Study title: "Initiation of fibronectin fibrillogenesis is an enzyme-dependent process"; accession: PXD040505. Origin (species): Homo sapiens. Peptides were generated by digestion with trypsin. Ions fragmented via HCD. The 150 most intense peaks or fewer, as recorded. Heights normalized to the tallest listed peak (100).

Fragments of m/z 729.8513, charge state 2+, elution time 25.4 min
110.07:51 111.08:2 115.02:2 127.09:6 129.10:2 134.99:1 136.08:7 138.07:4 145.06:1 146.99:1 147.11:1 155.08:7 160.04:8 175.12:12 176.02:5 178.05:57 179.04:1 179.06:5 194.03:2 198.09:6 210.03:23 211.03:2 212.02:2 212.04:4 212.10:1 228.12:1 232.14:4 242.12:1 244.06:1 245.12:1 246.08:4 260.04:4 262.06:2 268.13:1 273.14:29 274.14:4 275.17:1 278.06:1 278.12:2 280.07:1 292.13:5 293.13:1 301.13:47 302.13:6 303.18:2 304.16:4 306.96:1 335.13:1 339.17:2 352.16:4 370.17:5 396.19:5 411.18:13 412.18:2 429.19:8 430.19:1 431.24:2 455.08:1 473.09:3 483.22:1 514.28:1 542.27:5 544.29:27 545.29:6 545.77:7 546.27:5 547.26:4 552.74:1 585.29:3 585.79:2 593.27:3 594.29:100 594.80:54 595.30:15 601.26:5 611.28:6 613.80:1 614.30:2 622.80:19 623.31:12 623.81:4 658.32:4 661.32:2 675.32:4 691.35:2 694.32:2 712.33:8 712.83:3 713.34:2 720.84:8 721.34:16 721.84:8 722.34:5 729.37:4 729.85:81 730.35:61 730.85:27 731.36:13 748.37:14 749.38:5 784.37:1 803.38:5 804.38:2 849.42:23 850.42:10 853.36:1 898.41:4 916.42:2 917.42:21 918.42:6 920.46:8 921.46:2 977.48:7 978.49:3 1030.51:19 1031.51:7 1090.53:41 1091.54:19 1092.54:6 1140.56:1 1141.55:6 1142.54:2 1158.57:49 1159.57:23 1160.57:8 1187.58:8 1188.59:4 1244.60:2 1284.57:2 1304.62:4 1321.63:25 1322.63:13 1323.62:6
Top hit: HYQINQQWE[Carbamidomethyl]R
Assignment confidence: 0.50
Alternative assignments: something unlisted (prob. 0.50)
Peak labels:
110.07 immonium H
111.08 immonium H+i
136.08 immonium Y
175.12 y1
273.14 a2
274.14 a2+i
292.13 YQ internal
293.13 YQ internal+i
301.13 b2
302.13 b2+i
411.18 b3-H2O
429.19 b3
430.19 b3+i
514.28 a4
542.27 b4
547.26 y3
661.32 y9(2+)
675.32 y4
720.84 p-H2O(2+)
721.34 p-NH3(2+)
721.84 p-NH3(2+)+i
722.34 p-NH3(2+)+2i
729.85 p(2+)
730.35 p(2+)+i
730.85 p(2+)+2i
731.36 p(2+)+3i
784.37 b6
803.38 y5
804.38 y5+i
917.42 y6
918.42 y6+i
1030.51 y7
1031.51 y7+i
1140.56 y8-H2O
1141.55 y8-NH3
1142.54 y8-NH3+i
1158.57 y8
1159.57 y8+i
1160.57 y8+2i
1284.57 b9
1304.62 y9-NH3
1321.63 y9
1322.63 y9+i